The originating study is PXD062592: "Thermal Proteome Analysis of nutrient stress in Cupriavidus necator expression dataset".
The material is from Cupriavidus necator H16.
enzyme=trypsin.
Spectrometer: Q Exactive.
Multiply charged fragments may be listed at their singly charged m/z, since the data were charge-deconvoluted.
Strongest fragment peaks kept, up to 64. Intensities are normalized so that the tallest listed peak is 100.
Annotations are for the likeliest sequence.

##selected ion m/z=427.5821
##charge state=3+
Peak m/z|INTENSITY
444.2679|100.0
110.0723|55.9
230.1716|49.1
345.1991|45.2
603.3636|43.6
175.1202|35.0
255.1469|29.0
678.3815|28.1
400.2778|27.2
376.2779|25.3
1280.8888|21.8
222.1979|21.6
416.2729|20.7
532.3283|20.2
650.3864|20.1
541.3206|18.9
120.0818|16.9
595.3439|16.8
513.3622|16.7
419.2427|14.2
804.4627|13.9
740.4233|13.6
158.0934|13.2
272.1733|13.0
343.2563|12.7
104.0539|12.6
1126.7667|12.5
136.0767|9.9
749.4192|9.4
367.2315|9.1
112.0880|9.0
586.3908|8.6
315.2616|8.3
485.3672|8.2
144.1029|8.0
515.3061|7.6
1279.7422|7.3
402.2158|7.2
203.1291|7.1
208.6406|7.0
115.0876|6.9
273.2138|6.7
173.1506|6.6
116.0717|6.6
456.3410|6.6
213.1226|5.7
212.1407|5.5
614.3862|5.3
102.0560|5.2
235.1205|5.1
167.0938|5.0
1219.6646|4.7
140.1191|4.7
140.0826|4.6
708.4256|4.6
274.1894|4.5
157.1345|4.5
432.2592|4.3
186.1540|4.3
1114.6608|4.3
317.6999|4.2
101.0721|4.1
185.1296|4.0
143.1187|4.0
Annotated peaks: {"y1": 175.1202, "y2": 272.1733, "y3": 419.2427, "y4": 532.3283, "y5": 603.3636, "y6": 740.4233, "b1": 345.1991, "b2": 444.2679, "b3": 541.3206, "b4": 678.3815, "b5": 749.4192, "y1-NH3": 158.0934, "y2-NH3": 255.1469, "y3-NH3": 402.2158, "y4-NH3": 515.3061, "a2": 416.2729, "a4": 650.3864, "internal-AI-CO": 157.1345, "internal-AI": 185.1296, "internal-PH": 235.1205, "imm. H": 110.0723, "imm. R-NH3": 112.0880, "imm. F": 120.0818, "cleaved tag": 230.1716}
Shortlist:
* [TMT6plex]-DVPHAIFPR: 99%
Mods: a TMT 6/10/11-plex tag on the N-terminus; Formula: C57[13C]4H94N15[15N]O14; Error: +0.4 ppm; Intensity explained: 62%; Bond coverage: 8 of 8; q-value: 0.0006; Protein's organism: Cupriavidus necator; Observed mass: 1279.724 Da; Residues the ladder does not order: none